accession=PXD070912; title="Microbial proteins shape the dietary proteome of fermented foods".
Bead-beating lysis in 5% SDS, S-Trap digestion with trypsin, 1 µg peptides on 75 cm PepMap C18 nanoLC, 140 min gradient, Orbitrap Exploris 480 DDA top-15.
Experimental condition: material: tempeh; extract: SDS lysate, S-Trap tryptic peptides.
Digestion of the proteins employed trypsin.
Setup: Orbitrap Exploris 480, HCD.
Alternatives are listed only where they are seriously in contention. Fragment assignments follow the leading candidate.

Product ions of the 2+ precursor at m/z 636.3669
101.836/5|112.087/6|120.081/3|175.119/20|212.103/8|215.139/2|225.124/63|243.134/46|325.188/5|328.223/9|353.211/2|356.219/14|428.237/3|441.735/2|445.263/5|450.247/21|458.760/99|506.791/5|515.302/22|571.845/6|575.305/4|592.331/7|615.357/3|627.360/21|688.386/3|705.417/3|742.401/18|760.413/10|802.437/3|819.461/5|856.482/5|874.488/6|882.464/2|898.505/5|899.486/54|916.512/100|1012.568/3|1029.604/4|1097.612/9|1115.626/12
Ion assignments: y1 +R (175.119), y4 +GGR (445.263), y5 +F (592.331), y6 +L (705.417), y6^2 (353.211), y7 +N (819.461), y8 +P (916.512), y8^2 (458.760), y9 +I (1029.604), y9^2 (515.302), y10^2 +I (571.845), b2 +(ac)-SI (243.134), b3 +I (356.219), b10 (1097.612), y4-NH3 (428.237), y5-NH3 (575.305), y6-NH3 (688.386), y7-NH3 (802.437), y8-NH3 (899.486), y8-NH3^2 (450.247), y9-NH3 (1012.568), y9-NH3^2 (506.791), b2-H2O (225.124), a2 (215.139), a3 (328.223), p-H2O^2 (627.360), internal PN (212.103), internal IPN (325.188), immonium R-NH3 (112.087), immonium F (120.081)
Call: (ac)-SIIPNLFGGRR
ID confidence: 75%
Could also be: (ac)-SLIPNIFGGRR - 20%
The sequence fits with Ile and with Leu.
Observed mass: 1270.719 Da